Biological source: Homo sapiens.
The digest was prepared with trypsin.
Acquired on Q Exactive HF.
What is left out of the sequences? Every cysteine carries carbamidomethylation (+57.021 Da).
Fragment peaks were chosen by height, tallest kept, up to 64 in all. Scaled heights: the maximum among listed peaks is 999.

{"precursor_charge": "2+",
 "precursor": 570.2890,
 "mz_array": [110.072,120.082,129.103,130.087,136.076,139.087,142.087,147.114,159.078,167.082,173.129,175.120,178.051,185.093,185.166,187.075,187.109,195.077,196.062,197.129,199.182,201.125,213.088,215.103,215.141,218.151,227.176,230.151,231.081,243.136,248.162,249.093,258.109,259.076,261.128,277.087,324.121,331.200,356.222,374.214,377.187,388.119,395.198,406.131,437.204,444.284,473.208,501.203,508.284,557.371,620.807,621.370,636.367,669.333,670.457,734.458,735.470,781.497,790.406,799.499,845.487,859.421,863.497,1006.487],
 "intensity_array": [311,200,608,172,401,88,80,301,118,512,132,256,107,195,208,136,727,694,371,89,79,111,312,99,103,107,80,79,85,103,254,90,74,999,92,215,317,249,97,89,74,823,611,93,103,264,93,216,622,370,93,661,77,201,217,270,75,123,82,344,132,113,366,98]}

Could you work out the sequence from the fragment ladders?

In neutral form, the 2+ precursor at m/z 570.2890 has a mass of 1138.563 Da.

y ladder, read from the C-terminal end, beginning with water plus a proton (19.018):
y1 147.114: +128.096 = K
y2 248.162: +101.048 = T
y3 395.198: +147.036 = M(+15.99)
y4 508.284: +113.086 = L/I
y5 621.370: +113.086 = L/I
y6 734.458: +113.088 = L/I
y7 863.497: +129.039 = E
Whole peptide (MH+) minus the last y ion: 276.07 = perhaps E + M(+15.99) (order unknown)

Take a proton (1.007) as the start and read the b series from the N-terminus:
b2 277.087: +276.080 = perhaps E + M(+15.99) (order unknown)
b3 406.131: +129.044 = E

Together the steps give [276.080 Da]ELLLM[+15.9949]TK, with each open stretch written as its mass. Leu and Ile weigh the same, so both are written L.

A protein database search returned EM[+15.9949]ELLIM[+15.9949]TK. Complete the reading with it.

EM[+15.9949] accounts for the 276.080 gap (calc. 276.078).
Whole peptide: calculated 1138.561 Da, measured 1138.563.

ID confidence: near certain
Annotated peaks:
  259.076 b2-H2O
  388.119 b3-H2O
  621.370 y5
  508.284 y4
  395.198 y3
  129.103 y1-H2O
  557.371 y5-CH4SO
  863.497 y7
  799.499 y7-CH4SO
  213.088 b2-CH4SO
  147.114 y1
  734.458 y6
  444.284 y4-CH4SO
  248.162 y2
  331.200 y3-CH4SO
  670.457 y6-CH4SO
  501.203 b4-H2O
  277.087 b2
  130.087 y1-NH3
  845.487 y7-H2O
  356.222 int. ELL
  406.131 b3
  249.093 a2
  374.214 int. LIM[+15.9949]
  230.151 y2-H2O
  377.187 y3-H2O